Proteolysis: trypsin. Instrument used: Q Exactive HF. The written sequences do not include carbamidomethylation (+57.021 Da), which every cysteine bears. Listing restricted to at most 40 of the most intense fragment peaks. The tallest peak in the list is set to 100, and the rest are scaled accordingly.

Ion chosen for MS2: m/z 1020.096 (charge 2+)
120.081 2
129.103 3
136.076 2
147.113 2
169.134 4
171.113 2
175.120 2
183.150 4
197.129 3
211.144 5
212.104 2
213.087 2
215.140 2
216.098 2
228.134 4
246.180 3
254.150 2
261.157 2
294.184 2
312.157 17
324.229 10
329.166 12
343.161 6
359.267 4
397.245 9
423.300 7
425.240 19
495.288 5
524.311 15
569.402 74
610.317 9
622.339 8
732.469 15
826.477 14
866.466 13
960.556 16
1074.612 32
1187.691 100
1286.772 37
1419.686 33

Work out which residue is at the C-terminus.
Lysine (K)

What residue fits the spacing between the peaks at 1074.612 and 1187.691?
Here the gap is 113.079, a match for leucine or isoleucine (L/I) with its residue mass of 113.084.

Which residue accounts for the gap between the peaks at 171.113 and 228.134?
The interval measures 57.021 and matches glycine (G), residue mass 57.021.

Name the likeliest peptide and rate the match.
IGGTPVDLVLNDLYPLIVK 99%

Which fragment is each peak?
129.103 (y1-H2O), 136.076 (immonium Y), 147.113 (y1), 169.134 (int. PV-CO), 171.113 (b2), 183.150 (int. PL-CO), 197.129 (int. PV), 211.144 (int. PL), 216.098 (int. GGT), 228.134 (b3), 246.180 (y2), 312.157 (int. PVD), 324.229 (int. PLI), 343.161 (int. LND), 359.267 (y3), 423.300 (int. PLIV), 425.240 (int. PVDL), 524.311 (int. PVDLV), 569.402 (y5), 732.469 (y6), 1074.612 (y9), 1187.691 (y10), 1286.772 (y11)

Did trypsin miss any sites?
None present.

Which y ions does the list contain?
y1, y2, y3, y5, y6, y9, y10 and y11.